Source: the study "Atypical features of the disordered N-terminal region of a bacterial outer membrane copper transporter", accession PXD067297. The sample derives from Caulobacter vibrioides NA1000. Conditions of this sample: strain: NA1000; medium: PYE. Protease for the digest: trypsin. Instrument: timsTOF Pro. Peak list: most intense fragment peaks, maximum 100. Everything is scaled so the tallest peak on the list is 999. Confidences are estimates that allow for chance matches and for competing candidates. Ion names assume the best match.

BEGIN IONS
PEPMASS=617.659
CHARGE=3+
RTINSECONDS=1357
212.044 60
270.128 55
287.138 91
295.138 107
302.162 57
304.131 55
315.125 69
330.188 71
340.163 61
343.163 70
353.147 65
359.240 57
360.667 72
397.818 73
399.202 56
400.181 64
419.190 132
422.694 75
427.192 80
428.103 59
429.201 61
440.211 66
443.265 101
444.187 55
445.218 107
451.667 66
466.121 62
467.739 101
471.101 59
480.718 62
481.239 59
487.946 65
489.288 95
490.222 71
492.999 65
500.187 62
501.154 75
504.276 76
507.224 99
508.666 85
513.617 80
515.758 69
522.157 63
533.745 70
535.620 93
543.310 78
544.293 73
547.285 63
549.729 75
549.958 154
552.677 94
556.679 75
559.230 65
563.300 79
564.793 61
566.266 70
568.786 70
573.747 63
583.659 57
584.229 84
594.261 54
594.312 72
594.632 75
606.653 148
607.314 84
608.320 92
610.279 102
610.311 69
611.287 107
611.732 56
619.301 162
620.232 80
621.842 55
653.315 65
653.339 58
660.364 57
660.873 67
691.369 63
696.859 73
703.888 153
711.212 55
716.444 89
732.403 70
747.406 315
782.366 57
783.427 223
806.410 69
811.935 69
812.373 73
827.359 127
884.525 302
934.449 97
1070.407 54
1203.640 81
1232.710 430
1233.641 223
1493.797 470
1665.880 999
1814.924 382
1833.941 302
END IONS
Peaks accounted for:
- y5, 504.28
- y7, 716.44
- y9, 884.53
- y11, 1232.71
- y12^2, 660.36
- y13^2, 703.89
- y14, 1493.80
- y14^2, 747.41
- y16, 1665.88
- b3, 287.14
- b4-H2O, 340.16
- b5-H2O, 427.19
Sequence: GQTASSSYK[Carbamidomethyl]PAVLSNGVK
Match confidence: likely
Precursor neutral mass: 1849.955 Da